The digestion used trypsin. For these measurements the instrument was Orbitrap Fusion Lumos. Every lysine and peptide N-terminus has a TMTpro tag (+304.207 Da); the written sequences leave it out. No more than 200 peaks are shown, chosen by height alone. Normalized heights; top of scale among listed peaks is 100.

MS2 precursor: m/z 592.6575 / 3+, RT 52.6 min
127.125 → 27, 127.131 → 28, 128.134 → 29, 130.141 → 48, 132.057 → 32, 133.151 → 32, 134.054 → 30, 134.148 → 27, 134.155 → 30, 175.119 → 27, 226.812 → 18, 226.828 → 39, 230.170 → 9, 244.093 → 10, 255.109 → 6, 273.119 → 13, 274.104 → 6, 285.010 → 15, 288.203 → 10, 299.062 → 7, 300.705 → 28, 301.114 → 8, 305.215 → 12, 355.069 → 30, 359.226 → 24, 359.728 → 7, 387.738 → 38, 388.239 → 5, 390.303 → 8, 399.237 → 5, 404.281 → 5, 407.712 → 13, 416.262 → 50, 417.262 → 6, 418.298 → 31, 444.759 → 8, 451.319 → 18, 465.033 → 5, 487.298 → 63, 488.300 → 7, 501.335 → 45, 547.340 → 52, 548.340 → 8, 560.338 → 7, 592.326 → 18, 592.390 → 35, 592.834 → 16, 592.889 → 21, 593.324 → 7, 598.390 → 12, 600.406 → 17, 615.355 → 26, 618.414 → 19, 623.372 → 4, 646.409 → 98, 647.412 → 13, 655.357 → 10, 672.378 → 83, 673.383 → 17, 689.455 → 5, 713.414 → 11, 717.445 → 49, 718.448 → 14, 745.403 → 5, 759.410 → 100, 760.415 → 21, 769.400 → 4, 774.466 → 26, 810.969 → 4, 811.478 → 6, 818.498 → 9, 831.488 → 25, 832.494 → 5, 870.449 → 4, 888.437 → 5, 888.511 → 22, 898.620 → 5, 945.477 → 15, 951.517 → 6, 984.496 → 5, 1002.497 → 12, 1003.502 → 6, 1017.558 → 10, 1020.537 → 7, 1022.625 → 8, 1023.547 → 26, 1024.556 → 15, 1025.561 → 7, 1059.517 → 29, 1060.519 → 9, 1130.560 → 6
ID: IT[Formyl]VAGGGESGQAGAIR (0.90)
Calculated mass: 1774.9498 Da
Error: +0.5 ppm
Intensity explained: 65%
Cleavages seen: 14 of 15
Protein match: Small ribosomal subunit protein uS9 (rpsI, Q6MQH4)
Residues: 67-82
Organism: Bdellovibrio bacteriovorus
Precursor neutral mass: 1774.951 Da
Residues the ladder does not order: G13-A14
Fragment matches: y1 (175.12), y2 (288.20), y4 (416.26), y5 (487.30), y6 (615.36), y7 (672.38), y8 (759.41), y10 (945.48), y11 (1002.50), y12 (1059.52), y13 (1130.56), b1 (418.30), b2 (547.34), b3 (646.41), b4 (717.45), b5 (774.47), b6 (831.49), b7 (888.51), b8 (1017.56), y4-NH3 (399.24), y7-NH3 (655.36), y9-H2O (870.45), a1 (390.30), a3 (618.41), a4 (689.46), internal GGE (244.09), internal SGQ-H2O (255.11), internal SGQ (273.12), internal GES (274.10), internal GGGE (301.11), cleaved tag (305.22), tag reporter (127.13), tag reporter (127.13), tag reporter (128.13), tag reporter (130.14), tag reporter (133.15), tag reporter (134.15), tag reporter (134.16), y4 13C (417.26), y5 13C (488.30), b2 13C (548.34), b3 13C (647.41), y7 13C (673.38), b4 13C (718.45), y8 13C (760.42), b6 13C (832.49), y11 13C (1003.50), y12 13C (1060.52)